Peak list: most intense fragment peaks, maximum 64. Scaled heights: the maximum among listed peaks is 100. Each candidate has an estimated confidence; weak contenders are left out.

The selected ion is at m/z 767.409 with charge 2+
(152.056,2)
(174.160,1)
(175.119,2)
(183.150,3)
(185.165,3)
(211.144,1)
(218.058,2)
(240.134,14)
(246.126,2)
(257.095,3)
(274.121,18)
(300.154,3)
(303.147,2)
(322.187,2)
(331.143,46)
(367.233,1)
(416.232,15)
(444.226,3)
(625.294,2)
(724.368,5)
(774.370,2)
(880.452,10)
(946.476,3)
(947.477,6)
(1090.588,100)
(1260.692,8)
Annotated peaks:
m/z 175.119: y1 +R
m/z 322.187: y2 +F
m/z 625.294: y5 +SSE
m/z 724.368: y6 +V
m/z 880.452: y8 +GV
m/z 1090.588: y10 +PI
m/z 1260.692: y12 +GI
m/z 274.121: b2 +LC[Carbamidomethyl]
m/z 331.143: b3 +G
m/z 444.226: b4 +I
m/z 246.126: a2
m/z 303.147: a3
m/z 416.232: a4
m/z 183.150: internal IP-CO
m/z 211.144: internal IP
m/z 218.058: internal C[Carbamidomethyl]G
m/z 367.233: internal PIGV
ID: LC[Carbamidomethyl]GIPIGVVSSEFR (secure)
Chemical formula: C68H112N18O20S
Intensity explained: 86%
Bonds covered: 8 of 13
Protein: Acetyl-CoA carboxylase (pod-2, H2L0M0)
Taxon: Caenorhabditis elegans

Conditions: Species of origin: Caenorhabditis elegans. Sample conditions: material: whole worm lysate, RNA bait pulldown; time: gravid adult; medium: NGM plates with E. coli HB101. Proteins were cut into peptides with trypsin. Acquisition instrument: Q Exactive. Note that fragments of known charge are reported as if singly charged.